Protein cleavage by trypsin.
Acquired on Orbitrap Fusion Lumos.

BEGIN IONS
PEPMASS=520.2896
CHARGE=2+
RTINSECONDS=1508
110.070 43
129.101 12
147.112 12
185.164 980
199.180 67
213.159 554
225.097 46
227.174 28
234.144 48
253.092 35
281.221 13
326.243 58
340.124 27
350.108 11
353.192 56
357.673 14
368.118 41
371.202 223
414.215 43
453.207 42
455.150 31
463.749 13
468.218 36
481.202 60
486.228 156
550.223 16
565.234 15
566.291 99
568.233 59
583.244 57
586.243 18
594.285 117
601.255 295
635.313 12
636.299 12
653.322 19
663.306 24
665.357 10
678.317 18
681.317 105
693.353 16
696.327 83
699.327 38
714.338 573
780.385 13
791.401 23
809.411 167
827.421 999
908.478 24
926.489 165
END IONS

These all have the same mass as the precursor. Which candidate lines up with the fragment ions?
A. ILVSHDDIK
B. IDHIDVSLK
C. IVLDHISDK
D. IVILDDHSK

Option: D; peptide: IVILDDHSK.

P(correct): 0.99
Annotation: 110.07 [H immonium] | 129.10 [y1-H2O] | 147.11 [y1] | 185.16 [a2] | 199.18 [int(IL-CO)] | 213.16 [b2] | 225.10 [int(HS)] | 227.17 [int(IL)] | 234.14 [y2] | 253.09 [int(DH)] | 326.24 [b3] | 340.12 [int(DHS)] | 353.19 [y3-H2O] | 357.67 [y6²⁺] | 368.12 [int(DDH)] | 371.20 [y3] | 414.22 [y7²⁺] | 455.15 [int(DDHS)] | 463.75 [y8²⁺] | 468.22 [y4-H2O] | 481.20 [int(LDDH)] | 486.23 [y4] | 583.24 [y5-H2O] | 601.26 [y5] | 696.33 [y6-H2O] | 714.34 [y6] | 809.41 [y7-H2O] | 827.42 [y7] | 908.48 [y8-H2O] | 926.49 [y8]